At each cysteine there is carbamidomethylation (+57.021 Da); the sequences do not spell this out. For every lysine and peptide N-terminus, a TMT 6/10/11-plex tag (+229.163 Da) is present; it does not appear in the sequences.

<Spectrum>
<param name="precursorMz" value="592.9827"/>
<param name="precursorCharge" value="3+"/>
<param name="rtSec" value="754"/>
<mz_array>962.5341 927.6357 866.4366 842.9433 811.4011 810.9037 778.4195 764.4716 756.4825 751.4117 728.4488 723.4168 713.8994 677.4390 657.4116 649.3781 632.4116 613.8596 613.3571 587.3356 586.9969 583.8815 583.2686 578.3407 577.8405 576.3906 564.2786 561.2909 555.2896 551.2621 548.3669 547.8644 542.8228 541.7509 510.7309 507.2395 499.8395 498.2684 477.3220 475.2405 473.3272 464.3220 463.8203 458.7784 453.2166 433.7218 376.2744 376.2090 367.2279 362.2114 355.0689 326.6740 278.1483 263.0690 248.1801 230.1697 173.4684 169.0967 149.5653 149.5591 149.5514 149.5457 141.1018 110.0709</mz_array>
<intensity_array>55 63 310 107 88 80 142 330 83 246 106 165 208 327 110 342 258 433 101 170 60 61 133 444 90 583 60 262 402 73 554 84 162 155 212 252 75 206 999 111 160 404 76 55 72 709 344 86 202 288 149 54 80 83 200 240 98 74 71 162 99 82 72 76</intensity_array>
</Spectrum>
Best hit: HMGPVDM(+15.99)STVTK (0.99)
Modifications: oxidation on M7
Calculated monoisotopic mass: 1775.9316 Da
Share of listed intensity explained: 47%
Backbone bonds with an ion: 11 of 11
From protein: L-lactate dehydrogenase (cytochrome) (CTHT_0032370, G0S561)
Residues: 73-84
Organism: Chaetomium thermophilum
Measured neutral mass: 1775.926 Da
Residues whose order the peaks leave open: none
What each peak is:
| m/z | ion |
|---|---|
| 110.0709 | immonium H |
| 230.1697 | whole tag |
| 263.0690 | DM(+15.99) internal |
| 278.1483 | b3²⁺ |
| 326.6740 | b4²⁺ |
| 367.2279 | b1 |
| 376.2090 | b5²⁺ |
| 376.2744 | y1 |
| 433.7218 | b6²⁺ |
| 477.3220 | y2 |
| 498.2684 | b2 |
| 507.2395 | b7²⁺ |
| 541.7509 | b8-H2O²⁺ |
| 555.2896 | b3 |
| 576.3906 | y3 |
| 677.4390 | y4 |
| 723.4168 | a5 |
| 751.4117 | b5 |
| 764.4716 | y5 |
| 866.4366 | b6 |
| 962.5341 | y7-CH4SO |

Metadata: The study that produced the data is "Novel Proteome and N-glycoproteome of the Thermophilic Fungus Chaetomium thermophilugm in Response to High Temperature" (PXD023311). The specimen is from Thermochaetoides thermophila. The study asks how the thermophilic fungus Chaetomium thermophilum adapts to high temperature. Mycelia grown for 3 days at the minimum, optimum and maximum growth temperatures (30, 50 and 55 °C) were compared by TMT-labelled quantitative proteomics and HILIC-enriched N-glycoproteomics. Experimental condition: strain: CGMCC 3.17990; material: mycelium; medium: CCM medium; time: 3 days growth; temperature: 30, 50 and 55 °C mixed in one TMT set; fraction: 9. Cleaved with trypsin. Fragmentation: HCD; instrument: Q Exactive Plus.